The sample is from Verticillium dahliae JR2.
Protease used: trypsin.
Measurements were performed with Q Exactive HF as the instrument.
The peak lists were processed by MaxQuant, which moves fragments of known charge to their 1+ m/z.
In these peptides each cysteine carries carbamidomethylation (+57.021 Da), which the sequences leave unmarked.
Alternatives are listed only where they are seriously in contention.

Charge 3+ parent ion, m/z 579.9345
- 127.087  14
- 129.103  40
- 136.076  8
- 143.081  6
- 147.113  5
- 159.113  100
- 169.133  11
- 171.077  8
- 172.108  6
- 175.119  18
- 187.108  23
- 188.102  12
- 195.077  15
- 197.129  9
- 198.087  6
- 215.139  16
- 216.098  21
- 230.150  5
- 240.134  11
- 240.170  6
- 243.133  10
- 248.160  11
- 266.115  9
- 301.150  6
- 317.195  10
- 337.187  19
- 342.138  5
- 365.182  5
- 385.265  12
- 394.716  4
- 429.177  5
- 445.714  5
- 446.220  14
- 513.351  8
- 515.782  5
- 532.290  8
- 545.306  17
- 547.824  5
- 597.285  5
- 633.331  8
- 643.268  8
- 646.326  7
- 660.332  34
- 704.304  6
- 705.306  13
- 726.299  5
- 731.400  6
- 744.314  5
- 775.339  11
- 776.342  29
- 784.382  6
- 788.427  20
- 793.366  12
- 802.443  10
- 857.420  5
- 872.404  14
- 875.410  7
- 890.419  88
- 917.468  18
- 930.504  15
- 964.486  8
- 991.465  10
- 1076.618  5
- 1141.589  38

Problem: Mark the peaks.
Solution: 159.113 = a2+, 890.419 = y7+, 129.103 = y1-H2O+, 776.342 = y14++, 187.108 = b2+, 872.404 = y7-H2O+, 793.366 = y6+, 248.160 = y2+, 991.465 = y8+, 633.331 = y5+, 532.290 = y4+, 643.268 = PCTFH internal, 301.150 = b3+, 147.113 = y1+, 230.150 = y2-H2O+, 744.314 = PCTFHT internal, 445.714 = y7++

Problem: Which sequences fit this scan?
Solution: SVNTGSSNTPCTFHTK [high]

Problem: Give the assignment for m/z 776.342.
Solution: m/z 776.342 represents y14++, namely the last 14 residues (NTGSSNTPCTFHTK), charge 2+.